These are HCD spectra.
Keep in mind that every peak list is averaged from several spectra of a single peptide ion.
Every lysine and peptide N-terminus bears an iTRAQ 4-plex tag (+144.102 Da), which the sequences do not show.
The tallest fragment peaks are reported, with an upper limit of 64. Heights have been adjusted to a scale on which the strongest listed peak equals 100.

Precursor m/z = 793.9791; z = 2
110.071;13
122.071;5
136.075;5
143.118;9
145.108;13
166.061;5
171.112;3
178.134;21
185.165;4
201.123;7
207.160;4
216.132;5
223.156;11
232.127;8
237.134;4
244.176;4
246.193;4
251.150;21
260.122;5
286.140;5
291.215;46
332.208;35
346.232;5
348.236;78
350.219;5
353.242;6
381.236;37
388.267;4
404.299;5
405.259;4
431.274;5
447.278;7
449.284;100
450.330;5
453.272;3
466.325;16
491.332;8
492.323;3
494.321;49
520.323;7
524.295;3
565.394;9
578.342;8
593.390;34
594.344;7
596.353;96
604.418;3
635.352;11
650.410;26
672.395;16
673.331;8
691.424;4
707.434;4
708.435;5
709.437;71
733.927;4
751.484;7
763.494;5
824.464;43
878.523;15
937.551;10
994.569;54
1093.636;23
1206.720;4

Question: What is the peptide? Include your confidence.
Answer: VHLVGIDIFTGK, 99%

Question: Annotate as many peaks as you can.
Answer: 110.071: imm(H), 143.118: int(GI-CO), 145.108: cleaved tag, 171.112: int(GI), 223.156: int(HL-CO), 244.176: b1, 251.150: int(HL), 286.140: int(GID), 291.215: y1, 348.236: y2, 350.219: int(HLV), 353.242: a2, 381.236: b2, 431.274: y3-H2O, 449.284: y3, 466.325: a3, 494.321: b3, 565.394: a4, 578.342: y4-H2O, 593.390: b4, 596.353: y4, 650.410: b5, 672.395: y11^2+, 691.424: y5-H2O, 709.437: y5, 763.494: b6, 824.464: y6, 878.523: b7, 937.551: y7, 994.569: y8, 1093.636: y9, 1206.720: y10